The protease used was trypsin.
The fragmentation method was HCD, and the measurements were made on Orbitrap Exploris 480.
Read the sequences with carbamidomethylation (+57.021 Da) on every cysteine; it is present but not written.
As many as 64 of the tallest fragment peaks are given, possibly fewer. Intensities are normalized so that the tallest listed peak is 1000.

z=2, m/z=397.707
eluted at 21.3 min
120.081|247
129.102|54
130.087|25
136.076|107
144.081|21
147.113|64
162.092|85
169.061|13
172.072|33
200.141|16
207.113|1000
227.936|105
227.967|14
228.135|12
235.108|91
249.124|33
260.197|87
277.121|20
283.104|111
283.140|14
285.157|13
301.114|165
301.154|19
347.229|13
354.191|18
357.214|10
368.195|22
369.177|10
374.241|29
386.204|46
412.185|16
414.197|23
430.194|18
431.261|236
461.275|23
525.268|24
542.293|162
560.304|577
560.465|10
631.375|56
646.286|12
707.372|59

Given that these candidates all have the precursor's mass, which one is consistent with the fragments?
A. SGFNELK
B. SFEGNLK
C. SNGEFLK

Option: B; peptide: SFEGNLK.

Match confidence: 0.99
Peak labels: 120.081 (imm(F)) | 129.102 (y1-H2O) | 130.087 (y1-NH3) | 147.113 (y1) | 172.072 (internal-GN) | 200.141 (internal-NL-CO) | 207.113 (a2) | 228.135 (internal-NL) | 235.108 (b2) | 249.124 (internal-FE-CO) | 260.197 (y2) | 277.121 (internal-FE) | 283.104 (internal-EGN-H2O) | 285.157 (internal-GNL) | 301.114 (internal-EGN) | 354.191 (y6^2) | 357.214 (y3-NH3) | 374.241 (y3) | 414.197 (internal-EGNL) | 431.261 (y4) | 542.293 (y5-H2O) | 560.304 (y5) | 707.372 (y6)